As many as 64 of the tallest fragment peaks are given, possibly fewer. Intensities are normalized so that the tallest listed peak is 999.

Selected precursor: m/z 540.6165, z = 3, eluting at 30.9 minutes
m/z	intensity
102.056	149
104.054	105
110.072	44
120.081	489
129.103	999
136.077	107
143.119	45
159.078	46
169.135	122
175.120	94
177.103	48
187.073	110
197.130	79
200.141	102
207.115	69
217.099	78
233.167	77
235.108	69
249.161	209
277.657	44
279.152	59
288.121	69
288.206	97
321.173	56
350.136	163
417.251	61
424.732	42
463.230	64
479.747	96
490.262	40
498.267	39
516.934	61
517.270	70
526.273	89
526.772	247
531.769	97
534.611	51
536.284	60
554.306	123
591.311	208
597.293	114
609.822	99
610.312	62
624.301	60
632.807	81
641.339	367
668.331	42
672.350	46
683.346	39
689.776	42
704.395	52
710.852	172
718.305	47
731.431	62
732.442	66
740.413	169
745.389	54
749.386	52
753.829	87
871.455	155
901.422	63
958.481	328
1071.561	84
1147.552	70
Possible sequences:
1. AKSDFLSMVSHEIR (very high, 99%)
PTMs: none
Explained intensity: 45%
Bonds covered: 12 of 13
Neutral mass: 1618.828 Da
What each peak is: 102.056 -> Imm-E, 104.054 -> Imm-M, 110.072 -> Imm-H, 120.081 -> Imm-F, 175.120 -> y_1, 200.141 -> b_2, 277.657 -> y_4++, 288.206 -> y_2, 321.173 -> y_5++, 350.136 -> int SDF, 417.251 -> y_3, 479.747 -> y_8++, 516.934 -> y_13+++, 517.270 -> y_13+++ M+1, 534.611 -> precursor-H2O+++, 536.284 -> y_9++, 554.306 -> y_4, 609.822 -> y_10++, 641.339 -> y_5, 710.852 -> y_12++, 740.413 -> y_6, 749.386 -> b_7, 871.455 -> y_7, 958.481 -> y_8, 1071.561 -> y_9

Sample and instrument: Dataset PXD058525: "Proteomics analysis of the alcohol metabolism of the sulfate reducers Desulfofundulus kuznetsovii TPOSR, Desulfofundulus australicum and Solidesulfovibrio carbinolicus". Conditions of this sample: material: cells; genotype: wild type; treatment: electron donor: methanol; dose: 20 mM; medium: sulfate basal medium with cobalt and vitamin B12; time: mid-exponential phase. Digested with trypsin. Fragmentation was carried out by HCD, with Orbitrap Exploris 480 as the instrument.